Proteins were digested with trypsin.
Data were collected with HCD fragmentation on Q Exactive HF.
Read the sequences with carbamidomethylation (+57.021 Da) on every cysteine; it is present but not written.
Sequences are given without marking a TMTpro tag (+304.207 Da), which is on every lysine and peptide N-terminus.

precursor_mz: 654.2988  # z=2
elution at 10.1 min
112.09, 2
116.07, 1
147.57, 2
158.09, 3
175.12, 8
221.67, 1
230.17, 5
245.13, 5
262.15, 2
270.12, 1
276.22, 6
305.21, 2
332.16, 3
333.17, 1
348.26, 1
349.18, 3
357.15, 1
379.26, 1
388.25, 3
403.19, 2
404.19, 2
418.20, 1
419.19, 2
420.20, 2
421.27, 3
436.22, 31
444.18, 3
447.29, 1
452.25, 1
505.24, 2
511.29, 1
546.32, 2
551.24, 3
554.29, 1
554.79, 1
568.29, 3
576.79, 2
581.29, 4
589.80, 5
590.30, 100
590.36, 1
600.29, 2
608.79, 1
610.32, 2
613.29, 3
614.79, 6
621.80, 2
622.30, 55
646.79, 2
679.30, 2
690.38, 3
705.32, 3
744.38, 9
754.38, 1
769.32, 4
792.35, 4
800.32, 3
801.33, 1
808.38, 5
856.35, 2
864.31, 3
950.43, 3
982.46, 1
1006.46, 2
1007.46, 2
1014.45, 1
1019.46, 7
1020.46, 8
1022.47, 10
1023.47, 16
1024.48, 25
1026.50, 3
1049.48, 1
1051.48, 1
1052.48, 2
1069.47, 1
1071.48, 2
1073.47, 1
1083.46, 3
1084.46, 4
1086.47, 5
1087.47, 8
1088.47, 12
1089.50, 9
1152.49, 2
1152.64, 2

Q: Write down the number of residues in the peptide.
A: 9 amino acid residues.

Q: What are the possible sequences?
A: M[+15.9949]SAM[+15.9949]DSSSR - near certain, 99%

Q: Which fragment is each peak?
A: immonium R-NH3 112.09; y1-NH3 158.09; y1 175.12; y2-NH3 245.13; y2 262.15; intact tag 305.21; y3-NH3 332.16; y3 349.18; y4-H2O 418.20; y4-NH3 419.19; y4 436.22; b1 452.25; a2 511.29; b3-CH4SO 546.32; y5 551.24; b3 610.32; precursor-CH4SO²⁺ 622.30; y7-CH4SO 705.32; y7 769.32; y8-CH4SO 792.35; b5-CH4SO 808.38; y8 856.35

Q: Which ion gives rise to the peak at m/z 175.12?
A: Peak at m/z 175.12, assigned y1: the last residue (R), charge 1+.